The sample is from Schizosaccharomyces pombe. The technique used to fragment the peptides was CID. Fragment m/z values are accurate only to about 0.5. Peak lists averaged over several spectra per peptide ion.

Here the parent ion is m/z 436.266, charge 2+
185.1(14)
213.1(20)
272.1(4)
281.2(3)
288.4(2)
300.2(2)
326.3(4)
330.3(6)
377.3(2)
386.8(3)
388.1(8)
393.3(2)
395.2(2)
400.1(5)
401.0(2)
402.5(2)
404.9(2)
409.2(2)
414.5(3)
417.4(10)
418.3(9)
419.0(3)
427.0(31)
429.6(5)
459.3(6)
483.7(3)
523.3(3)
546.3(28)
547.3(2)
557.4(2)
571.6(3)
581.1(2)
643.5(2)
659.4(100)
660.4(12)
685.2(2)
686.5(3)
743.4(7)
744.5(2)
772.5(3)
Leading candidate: VLLEELR - very strong, 99%
Elemental formula: C39H70N10O12
Backbone bonds with an ion: 4 of 6
Organism: Schizosaccharomyces pombe
Ion assignments:
a2: 185.1
b2: 213.1
b3: 326.3
y5^2+: 330.3
y6^2+: 386.8
y3: 417.4
precursor-H2O^2+: 427.0
y4: 546.3
y4 isotope: 547.3
y5: 659.4
y5 isotope: 660.4
y6: 772.5